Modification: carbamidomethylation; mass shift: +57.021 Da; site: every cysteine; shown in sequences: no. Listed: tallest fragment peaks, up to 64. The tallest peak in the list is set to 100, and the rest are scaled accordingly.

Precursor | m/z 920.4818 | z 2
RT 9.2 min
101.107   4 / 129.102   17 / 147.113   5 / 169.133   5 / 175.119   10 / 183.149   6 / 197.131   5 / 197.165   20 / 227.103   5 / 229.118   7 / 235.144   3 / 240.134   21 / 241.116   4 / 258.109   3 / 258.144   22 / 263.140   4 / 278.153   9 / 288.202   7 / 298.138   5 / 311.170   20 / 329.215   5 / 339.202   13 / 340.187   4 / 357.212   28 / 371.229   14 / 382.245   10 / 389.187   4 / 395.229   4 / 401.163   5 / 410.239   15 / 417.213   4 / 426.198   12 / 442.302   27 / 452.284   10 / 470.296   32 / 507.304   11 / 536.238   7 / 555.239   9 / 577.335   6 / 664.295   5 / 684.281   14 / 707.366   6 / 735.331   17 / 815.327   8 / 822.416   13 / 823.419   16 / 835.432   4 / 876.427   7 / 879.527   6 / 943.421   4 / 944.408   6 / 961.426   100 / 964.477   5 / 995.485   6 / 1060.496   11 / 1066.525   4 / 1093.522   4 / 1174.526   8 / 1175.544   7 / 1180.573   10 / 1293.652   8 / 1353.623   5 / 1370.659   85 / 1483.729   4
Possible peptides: {"KEVIPVNVPEAQEEMK": "secure, 99%"}
Theoretical neutral mass: 1838.9448 Da
Intensity explained: 72%
Stretches of unproven order: K1-E2, P5-N7, P9-E10
Explained peaks: {"a1": 101.107, "y1-H2O": 129.102, "y1": 147.113, "int. PE": 227.103, "int. EV": 229.118, "b2-H2O": 240.134, "b2-NH3": 241.116, "int. QE": 258.109, "b2": 258.144, "y2": 278.153, "int. PEA": 298.138, "int. PVN": 311.170, "a3": 329.215, "b3-H2O": 339.202, "b3-NH3": 340.187, "b3": 357.212, "y3-H2O": 389.187, "int. PVNV": 410.239, "int. PEAQ": 426.198, "a4": 442.302, "b4-H2O": 452.284, "b4": 470.296, "y4": 536.238, "int. PEAQE": 555.239, "y5": 664.295, "int. PEAQEE": 684.281, "y6": 735.331, "b8": 879.527, "y8-H2O": 943.421, "y8-NH3": 944.408, "y8": 961.426, "y9": 1060.496, "y12-NH3": 1353.623, "y12": 1370.659, "y13": 1483.729}

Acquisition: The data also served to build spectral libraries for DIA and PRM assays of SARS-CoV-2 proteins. The protease used was trypsin. Tandem mass spectra were obtained on Orbitrap Fusion Lumos.